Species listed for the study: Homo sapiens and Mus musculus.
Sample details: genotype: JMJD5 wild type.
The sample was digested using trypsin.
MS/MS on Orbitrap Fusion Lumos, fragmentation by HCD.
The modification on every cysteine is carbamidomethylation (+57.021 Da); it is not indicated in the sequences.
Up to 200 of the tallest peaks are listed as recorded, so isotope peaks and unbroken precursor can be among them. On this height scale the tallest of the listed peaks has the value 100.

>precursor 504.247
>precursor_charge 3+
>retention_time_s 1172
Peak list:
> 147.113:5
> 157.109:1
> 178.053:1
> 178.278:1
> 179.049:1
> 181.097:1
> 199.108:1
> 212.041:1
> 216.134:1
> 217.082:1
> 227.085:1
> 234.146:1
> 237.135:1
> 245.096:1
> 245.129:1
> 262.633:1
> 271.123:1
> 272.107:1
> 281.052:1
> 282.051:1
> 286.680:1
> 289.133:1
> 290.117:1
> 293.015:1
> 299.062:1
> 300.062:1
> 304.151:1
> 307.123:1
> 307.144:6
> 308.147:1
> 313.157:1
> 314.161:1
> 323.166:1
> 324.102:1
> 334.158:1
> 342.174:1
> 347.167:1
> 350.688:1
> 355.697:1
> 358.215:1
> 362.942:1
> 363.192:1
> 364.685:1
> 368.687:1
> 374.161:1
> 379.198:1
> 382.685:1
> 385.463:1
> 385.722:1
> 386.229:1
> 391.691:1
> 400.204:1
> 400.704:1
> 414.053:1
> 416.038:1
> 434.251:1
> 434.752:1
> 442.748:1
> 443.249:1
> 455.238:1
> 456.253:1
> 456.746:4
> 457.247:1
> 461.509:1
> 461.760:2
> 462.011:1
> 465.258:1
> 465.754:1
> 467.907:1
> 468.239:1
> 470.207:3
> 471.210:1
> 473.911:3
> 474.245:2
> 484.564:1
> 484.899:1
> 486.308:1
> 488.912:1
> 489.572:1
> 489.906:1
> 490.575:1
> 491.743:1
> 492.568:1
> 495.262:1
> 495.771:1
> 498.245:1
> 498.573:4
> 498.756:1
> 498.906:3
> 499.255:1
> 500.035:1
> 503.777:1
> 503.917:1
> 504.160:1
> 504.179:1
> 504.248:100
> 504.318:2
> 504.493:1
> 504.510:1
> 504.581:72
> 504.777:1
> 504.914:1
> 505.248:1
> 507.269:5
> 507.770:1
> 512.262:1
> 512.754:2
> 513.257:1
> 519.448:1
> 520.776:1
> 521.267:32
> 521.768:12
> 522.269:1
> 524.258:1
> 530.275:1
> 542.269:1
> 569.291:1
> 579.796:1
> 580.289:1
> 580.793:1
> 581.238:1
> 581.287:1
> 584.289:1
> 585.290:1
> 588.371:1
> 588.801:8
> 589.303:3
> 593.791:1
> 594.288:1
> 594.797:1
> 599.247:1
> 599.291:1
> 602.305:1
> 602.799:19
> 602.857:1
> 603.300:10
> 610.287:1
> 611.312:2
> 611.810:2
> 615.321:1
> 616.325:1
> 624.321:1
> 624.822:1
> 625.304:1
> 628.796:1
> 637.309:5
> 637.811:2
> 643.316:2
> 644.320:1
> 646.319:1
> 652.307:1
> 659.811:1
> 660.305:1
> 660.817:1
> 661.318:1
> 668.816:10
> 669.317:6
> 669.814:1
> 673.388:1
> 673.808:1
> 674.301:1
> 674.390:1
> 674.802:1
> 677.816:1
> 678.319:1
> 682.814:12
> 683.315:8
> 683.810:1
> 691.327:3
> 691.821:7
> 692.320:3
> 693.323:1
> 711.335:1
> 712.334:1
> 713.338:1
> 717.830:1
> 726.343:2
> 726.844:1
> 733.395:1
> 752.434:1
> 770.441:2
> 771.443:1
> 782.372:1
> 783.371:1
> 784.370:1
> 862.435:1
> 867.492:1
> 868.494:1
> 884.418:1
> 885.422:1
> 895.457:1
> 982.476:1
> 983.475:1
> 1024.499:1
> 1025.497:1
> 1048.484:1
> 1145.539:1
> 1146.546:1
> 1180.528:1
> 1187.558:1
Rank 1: RGCPRTALEYCK [0.99]
PTMs: only the fixed ones | Formula: C62H103N21O19S2 | Calculated monoisotopic mass: 1509.7181 Da | Intensity explained: 59% | Backbone bonds with an ion: 9 of 11 | Order not fixed by the main ion series: G2-C3, P4-R5
Identified fragments:
147.113,y1
307.144,y2
470.207,y3
599.247,y4
712.334,y5
884.418,y7
569.291,y9++
677.816,y11++
374.161,b3
314.161,b5++
364.685,b6++
400.204,b7++
456.746,b8++
521.267,b9++
602.799,b10++
682.814,b11++
289.133,y2-H2O
290.117,y2-NH3
581.238,y4-H2O
668.816,y11-H2O++
610.287,b5-NH3
711.335,b6-NH3
782.372,b7-NH3
391.691,b7-NH3++
895.457,b8-NH3
1024.499,b9-NH3
512.262,b9-H2O++
512.754,b9-NH3++
1187.558,b10-NH3
593.791,b10-H2O++
594.288,b10-NH3++
673.808,b11-H2O++
674.301,b11-NH3++
498.245,precursor-H2O+++
498.573,precursor-NH3+++
504.248,precursor+++
324.102,int YC
471.210,int GCPR
308.147,y2 13C
400.704,b7++ 13C
457.247,b8++ 13C
498.906,precursor-NH3+++ 13C
513.257,b9-NH3++ 13C
521.768,b9++ 13C
522.269,b9++ 13C2
603.300,b10++ 13C
669.317,y11-H2O++ 13C
669.814,y11-H2O++ 13C2
674.802,b11-NH3++ 13C
678.319,y11++ 13C
683.315,b11++ 13C
683.810,b11++ 13C2
713.338,y5 13C
783.371,b7-NH3 13C
784.370,b7-NH3 13C2
885.422,y7 13C
1025.497,b9-NH3 13C